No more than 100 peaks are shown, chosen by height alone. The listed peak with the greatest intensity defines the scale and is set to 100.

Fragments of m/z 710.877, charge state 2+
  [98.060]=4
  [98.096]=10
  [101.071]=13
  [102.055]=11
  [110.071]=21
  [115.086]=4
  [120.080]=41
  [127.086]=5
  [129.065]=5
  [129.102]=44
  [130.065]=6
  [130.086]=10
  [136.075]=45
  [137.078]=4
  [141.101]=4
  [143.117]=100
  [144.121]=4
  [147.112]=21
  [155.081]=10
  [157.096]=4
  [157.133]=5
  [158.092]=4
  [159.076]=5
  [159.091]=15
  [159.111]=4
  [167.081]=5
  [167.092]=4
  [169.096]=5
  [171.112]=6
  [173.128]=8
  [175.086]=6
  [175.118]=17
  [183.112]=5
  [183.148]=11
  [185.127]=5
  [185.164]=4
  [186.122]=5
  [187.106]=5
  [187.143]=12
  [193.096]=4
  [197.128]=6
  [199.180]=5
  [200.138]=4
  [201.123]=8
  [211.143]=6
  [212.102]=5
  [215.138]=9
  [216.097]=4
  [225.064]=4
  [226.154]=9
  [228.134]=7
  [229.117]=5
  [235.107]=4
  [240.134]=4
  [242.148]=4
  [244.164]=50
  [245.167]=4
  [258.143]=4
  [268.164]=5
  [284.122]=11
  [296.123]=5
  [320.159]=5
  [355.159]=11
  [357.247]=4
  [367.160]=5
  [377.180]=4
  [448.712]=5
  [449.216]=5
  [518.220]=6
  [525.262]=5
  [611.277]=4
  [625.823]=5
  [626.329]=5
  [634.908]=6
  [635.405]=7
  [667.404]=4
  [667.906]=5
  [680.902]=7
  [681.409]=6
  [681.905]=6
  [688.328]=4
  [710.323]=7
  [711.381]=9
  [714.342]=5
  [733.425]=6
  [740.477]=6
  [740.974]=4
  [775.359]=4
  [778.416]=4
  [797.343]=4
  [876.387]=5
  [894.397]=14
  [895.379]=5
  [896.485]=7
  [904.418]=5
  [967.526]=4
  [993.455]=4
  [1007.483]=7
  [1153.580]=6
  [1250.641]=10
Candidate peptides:
* (cam)-IPGEAYSFAAIPK, 0.90
PTMs: carbamidomethylation on the N-terminus
Monoisotopic mass: 1419.7398 Da
Cleavages seen: 10 of 12
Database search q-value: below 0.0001
Observed mass: 1419.739 Da
Order taken from the database: G3-E4, F8-A9
Labelled peaks: {"102.055": "imm. E", "120.080": "imm. F", "129.102": "y1-H2O", "130.086": "y1-NH3", "136.075": "imm. Y", "137.078": "imm. Y isotope", "143.117": "a1", "144.121": "a1 isotope", "147.112": "y1", "171.112": "b1", "226.154": "y2-H2O", "244.164": "y2", "245.167": "y2 isotope", "268.164": "b2", "284.122": "int. PGE", "355.159": "int. PGEA", "357.247": "y3", "377.180": "int. SFAA", "518.220": "int. PGEAY", "525.262": "b5", "625.823": "y12++", "626.329": "y12++ isotope", "688.328": "b6", "733.425": "y7", "775.359": "b7", "896.485": "y8", "904.418": "b8-H2O", "967.526": "y9", "993.455": "b9", "1153.580": "y11", "1250.641": "y12"}

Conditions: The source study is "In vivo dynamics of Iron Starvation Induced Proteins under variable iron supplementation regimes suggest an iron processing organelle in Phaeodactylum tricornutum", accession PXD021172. The sample originates from Phaeodactylum tricornutum. Recorded for this sample: material: cells. Digestion enzyme: trypsin. The measurements were made on Q Exactive Plus.